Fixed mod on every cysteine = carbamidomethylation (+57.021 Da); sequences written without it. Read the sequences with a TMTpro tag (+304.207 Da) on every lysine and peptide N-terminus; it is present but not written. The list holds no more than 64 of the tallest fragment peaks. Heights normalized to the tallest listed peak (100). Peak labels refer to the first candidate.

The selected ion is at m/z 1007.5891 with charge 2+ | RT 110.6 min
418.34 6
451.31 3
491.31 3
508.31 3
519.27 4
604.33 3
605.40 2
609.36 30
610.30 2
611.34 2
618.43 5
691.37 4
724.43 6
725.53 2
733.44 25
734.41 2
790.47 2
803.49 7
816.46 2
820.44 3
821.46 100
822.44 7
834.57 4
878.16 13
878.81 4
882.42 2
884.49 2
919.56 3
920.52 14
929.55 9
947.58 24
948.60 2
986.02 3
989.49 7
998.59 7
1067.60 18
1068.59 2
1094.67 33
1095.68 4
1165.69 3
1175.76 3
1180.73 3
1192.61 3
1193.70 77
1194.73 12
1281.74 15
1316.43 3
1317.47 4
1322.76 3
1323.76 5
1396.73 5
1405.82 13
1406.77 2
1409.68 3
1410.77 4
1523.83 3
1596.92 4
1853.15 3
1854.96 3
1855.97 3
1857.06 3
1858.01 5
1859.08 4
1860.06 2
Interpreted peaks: 418.34 b1 | 451.31 y1 | 508.31 y2 | 519.27 b2 | 609.36 y3 | 610.30 y3 M+1 | 618.43 b3 | 724.43 y4 | 725.53 y4 M+1 | 733.44 b4 | 734.41 b4 M+1 | 803.49 y5-H2O | 816.46 b5-H2O | 821.46 y5 | 822.44 y5 M+1 | 834.57 b5 | 919.56 a6 | 920.52 y6 | 929.55 b6-H2O | 947.58 b6 | 948.60 b6 M+1 | 998.59 prec-H2O 2+ | 1067.60 y7 | 1068.59 y7 M+1 | 1094.67 b7 | 1095.68 b7 M+1 | 1165.69 a8 | 1175.76 b8-H2O | 1180.73 y8 | 1193.70 b8 | 1194.73 b8 M+1 | 1281.74 y9 | 1396.73 y10 | 1405.82 b10 | 1406.77 b10 M+1 | 1596.92 y12
Rank 1: LTVDTIFVPN[+0.9840]TGK (near certain)
Monoisotopic mass: 2013.1643 Da
Mass error: -0.3 ppm
Share of listed intensity explained: 82%
Backbone bonds with an ion: 12 of 12
Organism: Rattus norvegicus
Order taken from the database: none

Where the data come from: The biological source of the sample is Rattus norvegicus. Protease for the digest: trypsin. Recorded with CID fragmentation (instrument: Orbitrap Fusion Lumos). Low-resolution MS/MS; allow 0.5 m/z on fragment masses.